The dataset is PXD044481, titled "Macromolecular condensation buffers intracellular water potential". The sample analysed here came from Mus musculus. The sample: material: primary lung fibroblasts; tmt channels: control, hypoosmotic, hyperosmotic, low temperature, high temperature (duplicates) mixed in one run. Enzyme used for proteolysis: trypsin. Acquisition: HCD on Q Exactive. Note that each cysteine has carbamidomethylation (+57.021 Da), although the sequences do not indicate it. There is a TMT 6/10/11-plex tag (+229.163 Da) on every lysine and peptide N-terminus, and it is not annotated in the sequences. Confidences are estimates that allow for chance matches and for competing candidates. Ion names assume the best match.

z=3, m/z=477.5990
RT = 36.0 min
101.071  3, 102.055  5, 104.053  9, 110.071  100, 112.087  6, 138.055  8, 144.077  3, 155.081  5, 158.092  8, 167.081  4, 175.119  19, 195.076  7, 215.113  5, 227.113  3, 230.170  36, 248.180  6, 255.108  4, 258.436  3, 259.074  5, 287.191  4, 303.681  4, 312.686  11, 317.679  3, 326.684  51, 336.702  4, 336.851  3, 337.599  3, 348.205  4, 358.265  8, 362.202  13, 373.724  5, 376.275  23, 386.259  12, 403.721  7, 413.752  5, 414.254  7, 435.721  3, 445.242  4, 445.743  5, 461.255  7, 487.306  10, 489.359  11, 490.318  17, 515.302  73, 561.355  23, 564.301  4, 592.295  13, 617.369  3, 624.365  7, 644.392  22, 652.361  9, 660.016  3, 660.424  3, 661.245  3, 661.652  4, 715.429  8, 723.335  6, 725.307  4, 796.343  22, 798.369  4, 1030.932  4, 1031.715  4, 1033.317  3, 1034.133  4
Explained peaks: [(376.275, "y1+ +K"), (490.318, "y2+ +N"), (561.355, "y3+ +A"), (287.191, "b1+ +G"), (386.259, "b2+ +V"), (515.302, "b3+ +E"), (652.361, "b4+ +H"), (326.684, "b4++"), (362.202, "b5++ +A"), (435.721, "b6++ +M[Oxidation]"), (644.392, "y4-CH4SO+"), (715.429, "y5-CH4SO+"), (317.679, "b4-H2O++"), (358.265, "a2+"), (487.306, "a3+"), (624.365, "a4+"), (102.055, "E immonium"), (104.053, "M immonium"), (110.071, "H immonium"), (230.170, "whole tag")]
Best candidate: GVEHAM[Oxidation]ANK [0.99]
PTMs: oxidation on M6; Formula: C55[13C]8H105N15[15N]2O18S; Mass error: -0.1 ppm; Share of listed intensity explained: 63%; Bonds covered: 8 of 8; Source protein: Thrombospondin-1 (Thbs1, P35441); Order taken from the database: none